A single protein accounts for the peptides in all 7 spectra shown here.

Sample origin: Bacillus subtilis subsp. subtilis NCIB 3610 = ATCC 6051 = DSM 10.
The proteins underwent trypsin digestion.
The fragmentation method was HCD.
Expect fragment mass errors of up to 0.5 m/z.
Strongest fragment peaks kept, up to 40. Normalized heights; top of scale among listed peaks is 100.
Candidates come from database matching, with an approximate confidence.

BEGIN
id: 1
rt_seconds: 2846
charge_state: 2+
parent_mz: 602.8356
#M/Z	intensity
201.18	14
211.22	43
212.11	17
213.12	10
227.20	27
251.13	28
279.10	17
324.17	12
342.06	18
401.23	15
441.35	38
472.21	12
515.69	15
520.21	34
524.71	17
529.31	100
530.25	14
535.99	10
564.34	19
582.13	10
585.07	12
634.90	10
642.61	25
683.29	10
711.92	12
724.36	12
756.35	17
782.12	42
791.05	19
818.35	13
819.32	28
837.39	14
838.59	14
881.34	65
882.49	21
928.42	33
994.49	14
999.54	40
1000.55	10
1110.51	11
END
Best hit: IPLPTYPFEK
Assignment confidence: high, 99%
Peak assignments: y4 (520.21); y5 (683.29); y5(2+) (342.06); y7 (881.34); y7(2+) (441.35); y8 (994.49); b2 (211.22); b3 (324.17); y7+i (882.49)

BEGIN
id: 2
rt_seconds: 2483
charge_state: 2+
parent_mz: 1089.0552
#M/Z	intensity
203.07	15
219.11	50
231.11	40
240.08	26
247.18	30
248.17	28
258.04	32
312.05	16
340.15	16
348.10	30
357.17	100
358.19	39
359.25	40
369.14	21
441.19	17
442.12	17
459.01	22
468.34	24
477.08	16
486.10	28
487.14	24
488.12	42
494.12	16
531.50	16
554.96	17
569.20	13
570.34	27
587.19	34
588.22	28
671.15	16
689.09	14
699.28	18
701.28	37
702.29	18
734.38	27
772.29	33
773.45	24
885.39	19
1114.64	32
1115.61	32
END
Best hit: FVTEQEVTETQLANTEPLK
Assignment confidence: high, 99%
Peak assignments: y3 (357.17); y4 (486.10); y5 (587.19); y6 (701.28); y7 (772.29); y8 (885.39); y10 (1114.64); b2 (247.18); b3 (348.10); b4 (477.08); b6 (734.38); y3-NH3 (340.15); y4-H2O (468.34); y5-H2O (569.20); y5-NH3 (570.34); b4-H2O (459.01); a2 (219.11); y6+i (702.29)

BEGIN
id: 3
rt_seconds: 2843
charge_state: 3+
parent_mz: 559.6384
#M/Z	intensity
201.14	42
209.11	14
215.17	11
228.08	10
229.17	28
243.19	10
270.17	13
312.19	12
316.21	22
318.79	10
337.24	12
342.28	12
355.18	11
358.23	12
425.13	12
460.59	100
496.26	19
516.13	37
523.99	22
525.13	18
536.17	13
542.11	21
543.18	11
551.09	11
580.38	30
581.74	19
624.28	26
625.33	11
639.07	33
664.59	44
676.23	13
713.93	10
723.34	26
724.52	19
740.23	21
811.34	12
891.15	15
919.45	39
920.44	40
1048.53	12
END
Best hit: EASLDIEPVVQALHR
Assignment confidence: high, 99%
Peak assignments: y2 (312.19); y3 (425.13); y4 (496.26); y5 (624.28); y6 (723.34); y8 (919.45); y8(2+) (460.59); y9 (1048.53); y10(2+) (581.74); y11(2+) (639.07); b5 (516.13); b7-H2O (740.23); b2 or b4(2+) (201.14); y5+i (625.33)

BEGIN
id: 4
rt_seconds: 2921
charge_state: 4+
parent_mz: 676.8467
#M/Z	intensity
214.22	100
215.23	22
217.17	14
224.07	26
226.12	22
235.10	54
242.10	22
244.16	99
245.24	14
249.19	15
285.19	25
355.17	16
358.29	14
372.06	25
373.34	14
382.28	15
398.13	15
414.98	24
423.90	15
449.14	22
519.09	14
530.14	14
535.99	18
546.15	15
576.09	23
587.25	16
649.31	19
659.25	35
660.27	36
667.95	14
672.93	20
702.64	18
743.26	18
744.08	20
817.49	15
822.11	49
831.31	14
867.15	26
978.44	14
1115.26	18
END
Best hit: QIPHFHLVDVDSSNHFMILTEPK
Assignment confidence: high, 99%
Peak assignments: y2 (244.16); y3 (373.34); y5 (587.25); y7 (831.31); y8 (978.44); y11(2+) (659.25); y12(2+) (702.64); y15(2+) (867.15); y19(2+) (1115.26); y21(3+) (822.11); b2 (242.10); y2-H2O (226.12); y3-H2O (355.17); b2-H2O (224.07); b6-NH3 (743.26); a2 (214.22)

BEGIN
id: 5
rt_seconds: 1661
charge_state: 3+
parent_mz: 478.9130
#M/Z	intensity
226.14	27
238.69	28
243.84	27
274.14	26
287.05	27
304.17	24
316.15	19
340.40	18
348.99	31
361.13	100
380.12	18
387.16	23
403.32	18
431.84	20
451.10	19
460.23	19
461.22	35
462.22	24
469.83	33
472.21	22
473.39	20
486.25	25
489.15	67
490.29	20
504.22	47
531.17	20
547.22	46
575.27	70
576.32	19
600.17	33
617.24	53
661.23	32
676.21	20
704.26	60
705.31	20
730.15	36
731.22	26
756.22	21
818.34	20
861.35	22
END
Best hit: FRVTAENQQWR
Assignment confidence: high, 99%
Peak assignments: y2 (361.13); y3 (489.15); y4 (617.24); b2 (304.17); b3 (403.32); b4 (504.22); b5 (575.27); b6 (704.26); b7 (818.34); y3-NH3 (472.21); b2-NH3 (287.05); b4-H2O (486.25); y3+i (490.29); b5+i (576.32); b6+i (705.31)

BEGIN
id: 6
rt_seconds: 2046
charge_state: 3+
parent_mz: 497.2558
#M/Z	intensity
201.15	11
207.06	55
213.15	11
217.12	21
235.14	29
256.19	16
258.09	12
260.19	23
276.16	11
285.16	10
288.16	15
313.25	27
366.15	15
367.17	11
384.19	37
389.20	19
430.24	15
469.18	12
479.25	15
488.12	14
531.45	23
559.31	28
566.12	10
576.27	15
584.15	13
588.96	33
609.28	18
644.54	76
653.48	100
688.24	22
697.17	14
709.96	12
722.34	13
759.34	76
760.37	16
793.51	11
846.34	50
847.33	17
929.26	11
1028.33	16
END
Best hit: AIEDSDHIYSVIK
Assignment confidence: high, 99%
Peak assignments: y2 (260.19); y5 (609.28); y6 (722.34); y7(2+) (430.24); y9(2+) (531.45); y10(2+) (588.96); y11(2+) (653.48); y12(2+) (709.96); b10(2+) (566.12); y11-H2O(2+) (644.54); y8(2+) or a5 (488.12)

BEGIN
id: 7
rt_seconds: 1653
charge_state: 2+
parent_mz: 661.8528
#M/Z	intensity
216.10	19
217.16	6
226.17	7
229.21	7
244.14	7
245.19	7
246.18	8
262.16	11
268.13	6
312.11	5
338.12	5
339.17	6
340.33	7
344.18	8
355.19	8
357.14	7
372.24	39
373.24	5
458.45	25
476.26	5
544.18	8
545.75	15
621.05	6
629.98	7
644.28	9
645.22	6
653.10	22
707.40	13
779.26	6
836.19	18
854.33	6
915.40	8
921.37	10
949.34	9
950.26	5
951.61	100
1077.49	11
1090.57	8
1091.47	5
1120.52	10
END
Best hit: SQRPFYGIQAR
Assignment confidence: high, 99%
Peak assignments: y2 (246.18); y5 (544.18); y6 (707.40); y7 (854.33); y8 (951.61); y8(2+) (476.26); b2 (216.10); b3 (372.24); b6 (779.26); b7 (836.19); b8 (949.34); b9 (1077.49); y2-NH3 (229.21); y3-NH3 (357.14); y9-NH3 (1090.57); b3-NH3 (355.19); a3 (344.18); a10 (1120.52); prec-H2O(2+) (653.10); b3+i (373.24); b8+i (950.26); y9-NH3+i (1091.47)

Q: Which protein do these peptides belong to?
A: Polyketide synthase PksR (pksR, O31784).